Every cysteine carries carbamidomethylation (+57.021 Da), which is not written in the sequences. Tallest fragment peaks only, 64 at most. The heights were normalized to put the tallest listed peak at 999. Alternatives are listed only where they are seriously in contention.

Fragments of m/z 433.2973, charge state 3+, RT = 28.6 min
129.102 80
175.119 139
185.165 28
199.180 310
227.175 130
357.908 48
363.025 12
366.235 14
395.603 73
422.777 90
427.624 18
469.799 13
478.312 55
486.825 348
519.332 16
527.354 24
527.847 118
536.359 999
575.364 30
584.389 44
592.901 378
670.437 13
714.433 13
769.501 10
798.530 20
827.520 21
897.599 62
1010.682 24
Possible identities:
#1 LLVKIRSGKKR, confident, 99%
Chemical formula: C58H112N20O13 | Theoretical neutral mass: 1296.8718 Da | Precursor error: -1.3 ppm | Share of listed intensity explained: 91% | Bond coverage: 7 of 10 | Protein match: Hexokinase-1 (HK1, P19367) | Location: 541-551 | Measured neutral mass: 1296.870 Da
Peak identities: 175.119 = y1; 199.180 = a2; 227.175 = b2; 357.908 = y9 3+; 366.235 = y6 2+; 395.603 = y10 3+; 422.777 = y7 2+; 427.624 = parent-NH3 3+; 478.312 = y8-NH3 2+; 486.825 = y8 2+; 527.354 = y9-H2O 2+; 527.847 = y9-NH3 2+; 536.359 = y9 2+; 575.364 = y5; 584.389 = y10-NH3 2+; 592.901 = y10 2+; 714.433 = y6-NH3; 827.520 = y7-NH3

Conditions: organism=Homo sapiens. Fragmentation was carried out by HCD.